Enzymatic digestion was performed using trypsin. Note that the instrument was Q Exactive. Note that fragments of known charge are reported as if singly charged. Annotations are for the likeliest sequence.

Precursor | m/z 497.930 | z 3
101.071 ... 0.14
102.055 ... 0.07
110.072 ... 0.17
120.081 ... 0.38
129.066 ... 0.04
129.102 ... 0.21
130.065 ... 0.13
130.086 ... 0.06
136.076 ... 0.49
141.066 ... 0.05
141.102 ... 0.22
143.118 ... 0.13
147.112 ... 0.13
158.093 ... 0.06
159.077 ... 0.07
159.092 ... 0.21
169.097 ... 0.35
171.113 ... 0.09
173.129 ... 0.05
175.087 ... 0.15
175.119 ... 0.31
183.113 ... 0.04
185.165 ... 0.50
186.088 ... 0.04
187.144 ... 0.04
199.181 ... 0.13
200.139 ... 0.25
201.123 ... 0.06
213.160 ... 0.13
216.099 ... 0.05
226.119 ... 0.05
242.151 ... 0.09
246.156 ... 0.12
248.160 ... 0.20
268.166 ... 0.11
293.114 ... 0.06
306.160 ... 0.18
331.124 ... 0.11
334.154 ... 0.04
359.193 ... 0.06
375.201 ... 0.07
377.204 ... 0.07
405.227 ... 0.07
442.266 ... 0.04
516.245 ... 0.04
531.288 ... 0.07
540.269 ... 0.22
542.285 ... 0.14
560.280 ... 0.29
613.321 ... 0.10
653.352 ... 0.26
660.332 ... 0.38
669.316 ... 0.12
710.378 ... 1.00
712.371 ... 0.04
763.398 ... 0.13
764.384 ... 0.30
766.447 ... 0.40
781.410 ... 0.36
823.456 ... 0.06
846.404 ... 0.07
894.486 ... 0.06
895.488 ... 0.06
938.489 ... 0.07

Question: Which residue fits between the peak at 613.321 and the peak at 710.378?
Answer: With a residue mass of 97.053, proline (P) matches the gap of 97.057.

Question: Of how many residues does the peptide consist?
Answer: A total of 15 residues.

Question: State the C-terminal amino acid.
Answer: It is arginine (R).

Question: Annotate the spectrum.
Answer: 175.12 [y1 +R] | 306.16 [y2 +M] | 405.23 [y3 +V] | 542.29 [y4 +H] | 613.32 [y5 +A] | 710.38 [y6 +P] | 823.46 [y7 +I] | 938.49 [y8 +D] | 169.10 [b2 +PA] | 268.17 [b3 +V] | 669.32 [b8] | 158.09 [y1-NH3] | 764.38 [b9-H2O] | 141.10 [a2] | 216.10 [internal ASG] | 242.15 [internal AVA] | 331.12 [internal SGAD] | 110.07 [immonium H]

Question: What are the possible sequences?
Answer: PAVASGADIPAHVMR - 99%

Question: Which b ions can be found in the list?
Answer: b2, b3 and b8.

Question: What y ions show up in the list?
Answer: y1, y2, y3, y4, y5, y6, y7 and y8.

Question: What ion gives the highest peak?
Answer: mz=710.378; ion=y6; description=the last 6 residues (PAHVMR), charge 1+

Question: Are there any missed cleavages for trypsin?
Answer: The peptide contains none.